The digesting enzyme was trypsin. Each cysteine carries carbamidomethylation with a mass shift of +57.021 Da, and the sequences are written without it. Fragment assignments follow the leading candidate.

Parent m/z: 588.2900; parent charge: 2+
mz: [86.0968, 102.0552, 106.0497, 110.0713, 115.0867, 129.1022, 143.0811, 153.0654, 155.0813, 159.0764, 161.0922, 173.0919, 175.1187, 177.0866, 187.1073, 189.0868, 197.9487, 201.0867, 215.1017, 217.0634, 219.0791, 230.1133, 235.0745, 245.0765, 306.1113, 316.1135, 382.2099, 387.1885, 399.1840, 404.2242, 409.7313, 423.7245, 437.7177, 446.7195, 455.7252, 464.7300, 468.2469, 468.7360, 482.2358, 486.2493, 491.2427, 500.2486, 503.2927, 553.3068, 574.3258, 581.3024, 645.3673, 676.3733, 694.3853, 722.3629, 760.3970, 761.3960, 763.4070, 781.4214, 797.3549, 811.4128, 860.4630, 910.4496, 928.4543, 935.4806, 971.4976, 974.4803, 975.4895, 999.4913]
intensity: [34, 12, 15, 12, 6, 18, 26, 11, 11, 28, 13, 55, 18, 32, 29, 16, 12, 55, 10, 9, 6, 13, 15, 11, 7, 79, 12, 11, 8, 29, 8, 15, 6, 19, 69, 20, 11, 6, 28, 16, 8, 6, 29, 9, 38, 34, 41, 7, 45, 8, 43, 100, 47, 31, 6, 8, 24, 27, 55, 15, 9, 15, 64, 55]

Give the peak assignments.
y1 106.0497; y2 177.0866; b2 189.0868; b5 482.2358; b6 581.3024; b7 694.3853; b8 781.4214; b9 928.4543; b9++ 464.7300; b10 999.4913; b10++ 500.2486; y2-H2O 159.0764; y3-H2O 230.1133; b7-H2O 676.3733; b8-H2O 763.4070; b8-H2O++ 382.2099; b9-H2O 910.4496; b9-H2O++ 455.7252; b10-H2O++ 491.2427; a2 161.0922; a6 553.3068; a10 971.4976; int. SM(+15.99)A 306.1113; Imm-L/I 86.0968; Imm-H 110.0713

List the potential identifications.
STGVHVLSM(+15.99)AAS (0.99)